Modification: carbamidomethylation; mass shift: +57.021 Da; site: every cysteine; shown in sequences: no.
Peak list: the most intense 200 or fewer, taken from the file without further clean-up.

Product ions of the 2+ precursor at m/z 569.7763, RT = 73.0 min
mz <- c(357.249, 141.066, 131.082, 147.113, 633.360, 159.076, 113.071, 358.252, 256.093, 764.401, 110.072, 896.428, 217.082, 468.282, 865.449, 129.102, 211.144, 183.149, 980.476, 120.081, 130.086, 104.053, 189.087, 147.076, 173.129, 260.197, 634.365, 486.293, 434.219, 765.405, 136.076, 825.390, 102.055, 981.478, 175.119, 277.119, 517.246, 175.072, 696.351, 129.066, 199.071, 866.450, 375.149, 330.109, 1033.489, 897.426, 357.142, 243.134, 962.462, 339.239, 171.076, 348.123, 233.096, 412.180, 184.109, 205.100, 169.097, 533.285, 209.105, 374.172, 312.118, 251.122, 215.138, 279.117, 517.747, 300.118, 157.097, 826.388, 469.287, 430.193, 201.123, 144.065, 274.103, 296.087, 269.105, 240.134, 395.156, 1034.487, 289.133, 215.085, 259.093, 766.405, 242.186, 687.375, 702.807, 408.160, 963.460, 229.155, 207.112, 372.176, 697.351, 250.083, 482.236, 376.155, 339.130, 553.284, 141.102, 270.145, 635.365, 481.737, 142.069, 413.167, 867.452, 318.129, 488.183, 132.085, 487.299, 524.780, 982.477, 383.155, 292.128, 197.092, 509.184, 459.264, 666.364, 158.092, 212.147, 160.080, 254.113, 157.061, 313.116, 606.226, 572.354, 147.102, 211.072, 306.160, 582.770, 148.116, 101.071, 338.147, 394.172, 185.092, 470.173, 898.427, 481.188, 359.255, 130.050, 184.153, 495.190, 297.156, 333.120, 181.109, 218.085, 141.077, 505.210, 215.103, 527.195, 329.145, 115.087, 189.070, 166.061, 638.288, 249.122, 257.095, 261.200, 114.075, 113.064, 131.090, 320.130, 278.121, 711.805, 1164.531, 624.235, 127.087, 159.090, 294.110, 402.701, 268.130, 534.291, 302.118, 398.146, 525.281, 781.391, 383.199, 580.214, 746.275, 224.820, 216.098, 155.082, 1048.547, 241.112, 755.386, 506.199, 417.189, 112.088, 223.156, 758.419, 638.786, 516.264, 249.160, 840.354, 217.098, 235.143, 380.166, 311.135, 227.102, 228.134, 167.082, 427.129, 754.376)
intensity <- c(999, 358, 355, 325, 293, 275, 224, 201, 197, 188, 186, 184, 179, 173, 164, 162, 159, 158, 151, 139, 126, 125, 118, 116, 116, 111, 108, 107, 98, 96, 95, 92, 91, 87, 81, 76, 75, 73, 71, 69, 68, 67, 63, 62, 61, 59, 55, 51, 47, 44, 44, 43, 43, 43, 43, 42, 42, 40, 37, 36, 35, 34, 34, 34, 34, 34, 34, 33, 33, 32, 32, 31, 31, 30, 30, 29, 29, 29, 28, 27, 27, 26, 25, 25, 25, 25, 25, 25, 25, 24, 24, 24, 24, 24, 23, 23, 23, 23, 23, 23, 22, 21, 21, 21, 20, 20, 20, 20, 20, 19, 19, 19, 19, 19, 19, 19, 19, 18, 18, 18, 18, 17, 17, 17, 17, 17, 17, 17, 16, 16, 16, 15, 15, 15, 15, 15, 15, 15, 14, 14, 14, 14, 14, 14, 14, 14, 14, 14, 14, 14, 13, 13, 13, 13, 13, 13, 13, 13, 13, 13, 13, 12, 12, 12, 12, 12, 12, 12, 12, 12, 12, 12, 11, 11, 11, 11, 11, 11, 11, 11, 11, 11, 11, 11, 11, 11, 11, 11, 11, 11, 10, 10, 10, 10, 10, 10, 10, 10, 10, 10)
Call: GTDTMFEPLK - secure
Chemical formula: C50H79N11O17S | Monoisotopic mass: 1137.5376 Da | Mass error: +0.4 ppm | Matched intensity: 65% | Backbone bonds with an ion: 8 of 9 | Measured neutral mass: 1137.538 Da | Stretches of unproven order: G1-T2
Annotated peaks: 102.055 -> immonium E, 104.053 -> immonium M, 120.081 -> immonium F, 129.102 -> y1-H2O, 130.086 -> y1-NH3, 131.082 -> a2, 131.090 -> y1-NH3 M+1, 132.085 -> a2 M+1, 141.066 -> b2-H2O, 142.069 -> b2-H2O M+1, 147.113 -> y1, 148.116 -> y1 M+1, 159.076 -> b2, 160.080 -> b2 M+1, 183.149 -> int PL-CO, 184.153 -> int PL-CO M+1, 189.087 -> int TD-CO, 199.071 -> int TD-H2O, 205.100 -> int TM-CO, 211.144 -> int PL, 212.147 -> int PL M+1, 215.085 -> int TM-H2O, 217.082 -> int TD, 218.085 -> int TD M+1, 227.102 -> int EP, 233.096 -> int TM, 242.186 -> y2-H2O, 249.122 -> int FE-CO, 251.122 -> int MF-CO, 256.093 -> b3-H2O, 257.095 -> b3-H2O M+1, 260.197 -> y2, 261.200 -> y2 M+1, 274.103 -> b3, 277.119 -> int FE, 278.121 -> int FE M+1, 279.117 -> int MF, 300.118 -> int TDT-H2O, 318.129 -> int TDT, 330.109 -> int DTM-H2O, 339.239 -> y3-H2O, 348.123 -> int DTM, 357.142 -> b4-H2O, 357.249 -> y3, 358.252 -> y3 M+1, 359.255 -> y3 M+2, 374.172 -> int FEP, 375.149 -> b4, 376.155 -> b4 M+1, 380.166 -> int TMF, 408.160 -> int MFE, 468.282 -> y4-H2O, 469.287 -> y4-H2O M+1, 481.737 -> y8-H2O++, 482.236 -> y8-H2O++ M+1, 486.293 -> y4, 487.299 -> y4 M+1, 488.183 -> b5-H2O, 495.190 -> int DTMF, 505.210 -> int MFEP, 633.360 -> y5, 634.365 -> y5 M+1, 635.365 -> y5 M+2, 764.401 -> y6, 765.405 -> y6 M+1, 766.405 -> y6 M+2, 865.449 -> y7, 866.450 -> y7 M+1, 867.452 -> y7 M+2, 962.462 -> y8-H2O, 963.460 -> y8-H2O M+1, 980.476 -> y8, 981.478 -> y8 M+1, 982.477 -> y8 M+2
Likely co-fragmented peptide: SSLEEMHAEYVGAMR/3 at m/z 570.59, with 175.072 -> b2, 175.119 -> y1, 306.160 -> y2, 434.219 -> y4, 533.285 -> y5, 696.351 -> y6, 825.390 -> y7, 896.428 -> y8, 1033.489 -> y9, 1164.531 -> y10

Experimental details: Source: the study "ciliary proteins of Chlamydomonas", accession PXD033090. This sample is of Chlamydomonas reinhardtii origin. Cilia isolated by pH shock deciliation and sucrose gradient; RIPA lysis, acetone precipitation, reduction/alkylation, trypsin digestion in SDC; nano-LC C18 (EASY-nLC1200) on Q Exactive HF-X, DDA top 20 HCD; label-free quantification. Experimental condition: strain: 21gr (CC-1690, mt+); genotype: wild type; material: cilia. Enzyme used for proteolysis: trypsin. Tandem mass spectra were obtained by HCD.